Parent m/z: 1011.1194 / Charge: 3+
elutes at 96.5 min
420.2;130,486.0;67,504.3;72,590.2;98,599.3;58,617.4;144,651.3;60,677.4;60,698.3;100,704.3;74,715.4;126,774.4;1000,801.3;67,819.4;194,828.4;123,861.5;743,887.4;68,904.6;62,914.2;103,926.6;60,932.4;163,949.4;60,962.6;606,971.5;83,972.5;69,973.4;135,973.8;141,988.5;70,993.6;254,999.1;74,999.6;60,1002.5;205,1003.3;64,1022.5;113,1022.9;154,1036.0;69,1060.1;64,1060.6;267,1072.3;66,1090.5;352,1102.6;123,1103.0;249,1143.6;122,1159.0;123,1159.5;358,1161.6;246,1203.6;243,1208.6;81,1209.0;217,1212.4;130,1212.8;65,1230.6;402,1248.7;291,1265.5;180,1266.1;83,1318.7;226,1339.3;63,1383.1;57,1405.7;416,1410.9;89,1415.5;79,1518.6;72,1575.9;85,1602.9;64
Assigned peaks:
ion	m/z
y6	704.3
y12	1415.5
y17 2+	973.8
y18 2+	1022.9
y19 2+	1102.6
y20 2+	1159.5
y21 2+	1209.0
y22 2+	1265.5
y25 2+	1410.9
y26 3+	973.4
b7	715.4
b8	828.4
b9	988.5
b6-NH3	599.3
b7-NH3	698.3
b9-NH3	971.5
ID: NPGSM[Oxidation]LVLC[Carbamidomethyl]PQSC[Carbamidomethyl]GVC[Carbamidomethyl]HDLEGTLKDEV - highly likely, 90%
Formula: C124H203N35O45S4
Precursor mass error: -6.3 ppm
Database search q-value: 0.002
Neutral mass: 3030.336 Da

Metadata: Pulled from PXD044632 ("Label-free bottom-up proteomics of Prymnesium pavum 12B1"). Sampled organism(s): Prymnesium parvum. Sample details: strain: 12B1; material: lyophilized cell pellet; extract: tryptic peptides (urea/SDS lysate). Protein digestion was performed with trypsin. Data were collected with CID fragmentation on Orbitrap Fusion. Fragment masses are of low resolution, good to about 0.5 m/z.